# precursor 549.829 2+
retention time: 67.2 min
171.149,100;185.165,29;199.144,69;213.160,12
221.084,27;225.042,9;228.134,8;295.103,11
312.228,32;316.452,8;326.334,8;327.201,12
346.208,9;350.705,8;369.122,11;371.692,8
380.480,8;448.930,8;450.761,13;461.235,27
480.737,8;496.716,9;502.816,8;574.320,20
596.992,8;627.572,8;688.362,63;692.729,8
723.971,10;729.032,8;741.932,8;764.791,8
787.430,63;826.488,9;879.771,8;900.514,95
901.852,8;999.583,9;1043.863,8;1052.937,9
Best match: VVLVNIDQAK - 99%
Modified residues: none | Share of listed intensity explained: 71% | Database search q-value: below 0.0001 | Organism: Chlamydomonas reinhardtii | Measured neutral mass: 1097.643 Da | Order not fixed by the main ion series: Q8-K10
Interpreted peaks: a2 171.149; int. VL-CO 185.165; b2 199.144; int. VL 213.160; int. NI 228.134; b3 312.228; int. LVN 327.201; y3 346.208; y8^2+ 450.761; y4 461.235; y5 574.320; y6 688.362; y7 787.430; y8 900.514; y9 999.583

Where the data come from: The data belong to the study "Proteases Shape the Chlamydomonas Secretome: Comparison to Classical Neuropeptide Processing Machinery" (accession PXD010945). The sample was sourced from Chlamydomonas reinhardtii. The sample: material: soluble secretome of mating gametes; extract: SDS-PAGE gel slice, tryptic digest. Enzymatic digestion was performed using trypsin. The mass spectrometer was Orbitrap Fusion.